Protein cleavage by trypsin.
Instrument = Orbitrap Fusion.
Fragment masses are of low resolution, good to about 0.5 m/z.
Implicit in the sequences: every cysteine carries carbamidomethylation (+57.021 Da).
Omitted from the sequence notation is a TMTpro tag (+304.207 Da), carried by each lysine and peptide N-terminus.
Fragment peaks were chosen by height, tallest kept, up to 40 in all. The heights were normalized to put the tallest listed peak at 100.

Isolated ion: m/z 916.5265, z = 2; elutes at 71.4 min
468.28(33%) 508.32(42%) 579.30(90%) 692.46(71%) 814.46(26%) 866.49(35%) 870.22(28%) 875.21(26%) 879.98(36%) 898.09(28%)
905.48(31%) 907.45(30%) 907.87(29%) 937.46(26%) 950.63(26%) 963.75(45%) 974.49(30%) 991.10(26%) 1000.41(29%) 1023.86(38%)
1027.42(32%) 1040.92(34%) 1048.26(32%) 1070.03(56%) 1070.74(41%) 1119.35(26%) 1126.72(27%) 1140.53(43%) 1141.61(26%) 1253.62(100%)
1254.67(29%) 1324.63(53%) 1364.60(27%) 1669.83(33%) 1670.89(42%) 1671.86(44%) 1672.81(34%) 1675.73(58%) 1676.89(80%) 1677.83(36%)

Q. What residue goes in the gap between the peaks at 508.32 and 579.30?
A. That is a gap of 70.98, so it matches alanine (A) (residue mass 71.04).

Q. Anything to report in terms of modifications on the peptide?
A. No, none.

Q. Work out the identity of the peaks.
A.
508.32,y2 +GK
579.30,y3 +A
692.46,y4 +I
468.28,b1 +Y
1027.42,b6
1140.53,b7 +L
1253.62,b8 +I
1324.63,b9 +A
1364.60,y10 or b10-NH3
907.45,precursor-H2O^2+
1141.61,b7 isotope
1254.67,b8 isotope

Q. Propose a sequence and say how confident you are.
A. YSQTENLIAGK, probability 99%

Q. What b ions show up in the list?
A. b1, b6, b7, b8 and b9.

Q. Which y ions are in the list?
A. y2, y3 and y4.

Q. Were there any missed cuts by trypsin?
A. No.

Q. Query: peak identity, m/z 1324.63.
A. Ion b9 is the peak at m/z 1324.63: the first 9 residues (YSQTENLIA), charge 1+.